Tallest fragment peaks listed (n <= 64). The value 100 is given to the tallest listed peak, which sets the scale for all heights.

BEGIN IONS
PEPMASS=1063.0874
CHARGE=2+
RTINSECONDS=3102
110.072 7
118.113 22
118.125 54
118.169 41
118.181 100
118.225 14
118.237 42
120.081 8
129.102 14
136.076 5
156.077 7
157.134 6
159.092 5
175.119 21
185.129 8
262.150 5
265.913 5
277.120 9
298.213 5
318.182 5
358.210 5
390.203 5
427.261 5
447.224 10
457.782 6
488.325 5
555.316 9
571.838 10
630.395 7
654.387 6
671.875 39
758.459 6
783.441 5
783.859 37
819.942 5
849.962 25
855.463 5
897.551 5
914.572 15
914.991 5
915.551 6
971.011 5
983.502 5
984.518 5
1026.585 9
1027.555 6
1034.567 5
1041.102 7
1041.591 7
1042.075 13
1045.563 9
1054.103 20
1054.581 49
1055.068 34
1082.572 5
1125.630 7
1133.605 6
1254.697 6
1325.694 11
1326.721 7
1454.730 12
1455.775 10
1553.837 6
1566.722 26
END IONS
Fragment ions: 157.13 a2+, 175.12 y1+, 185.13 b2+, 262.15 y2+, 298.21 b3+, 358.21 y3-NH3+, 427.26 b4+, 488.33 y4+, 555.32 b5+, 571.84 y10++, 630.40 y6+, 654.39 b6+, 671.88 y12++, 758.46 y7+, 849.96 y15++, 971.01 y17++, 983.50 b9+, 1026.59 y9-NH3+, 1027.56 y18++, 1054.58 precursor-NH3++, 1082.57 b10+, 1125.63 y10-NH3+, 1254.70 y11-NH3+, 1553.84 y14-NH3+
Best hit: ALLEQVEAEVERQAALLSR
Estimated confidence: very high, 99%
Other contenders: none
Modified residues: none
Theoretical neutral mass: 2124.1539 Da
Backbone bonds with an ion: 14 of 18
From protein: Histidinol dehydrogenase (Amuc_1714, B2UMH6)
Taxon: Akkermansia muciniphila
Order not fixed by the main ion series: A8-E9, E11-R12

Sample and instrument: This sample is of Akkermansia muciniphila ATCC BAA-835 origin. Sample conditions: strain: MucT (ATCC BAA-835); material: cells; medium: basal medium; treatment: vehicle control; time: 12 h. The proteins underwent trypsin digestion. For these measurements the instrument was Orbitrap Exploris 480 and fragmentation was done by HCD.